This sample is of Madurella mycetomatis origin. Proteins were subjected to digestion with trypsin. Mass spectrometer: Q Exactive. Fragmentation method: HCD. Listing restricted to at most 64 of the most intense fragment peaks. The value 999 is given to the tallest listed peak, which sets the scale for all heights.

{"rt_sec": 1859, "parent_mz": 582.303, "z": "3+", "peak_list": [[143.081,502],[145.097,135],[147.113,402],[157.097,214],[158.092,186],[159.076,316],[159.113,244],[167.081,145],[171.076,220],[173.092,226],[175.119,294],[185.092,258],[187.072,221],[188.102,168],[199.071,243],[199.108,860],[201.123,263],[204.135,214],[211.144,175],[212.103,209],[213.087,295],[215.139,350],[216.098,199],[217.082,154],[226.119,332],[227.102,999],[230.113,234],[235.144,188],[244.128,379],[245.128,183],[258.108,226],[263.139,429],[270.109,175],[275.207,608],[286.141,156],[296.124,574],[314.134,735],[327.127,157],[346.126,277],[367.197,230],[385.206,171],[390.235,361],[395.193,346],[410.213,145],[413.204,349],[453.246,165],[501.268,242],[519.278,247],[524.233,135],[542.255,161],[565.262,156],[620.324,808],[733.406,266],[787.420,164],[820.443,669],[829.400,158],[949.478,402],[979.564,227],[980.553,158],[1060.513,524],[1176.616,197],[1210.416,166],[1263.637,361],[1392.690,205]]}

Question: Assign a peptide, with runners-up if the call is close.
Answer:
  AALPESVQESITEDKK [firm]

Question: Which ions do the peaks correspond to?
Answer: b2 = 143.081; y1 = 147.113; y2 = 275.207; internal PES-H2O = 296.124; internal PES = 314.134; internal TED = 346.126; y3 = 390.235; internal PESV = 413.204; y4-H2O = 501.268; y4 = 519.278; y5 = 620.324; y6 = 733.406; y7 = 820.443; y8 = 949.478; y9-NH3 = 1060.513; y10 = 1176.616; y11 = 1263.637; y12 = 1392.690

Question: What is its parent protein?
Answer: Cruciform DNA-recognizing protein 1 (MMYC01_205789, A0A175W4E6), residues 398 to 413.

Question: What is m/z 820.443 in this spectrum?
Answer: Assignment for m/z 820.443: y7, i.e. the last 7 residues (SITEDKK), charge 1+.

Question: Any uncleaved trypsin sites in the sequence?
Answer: 1, C-terminal to K15.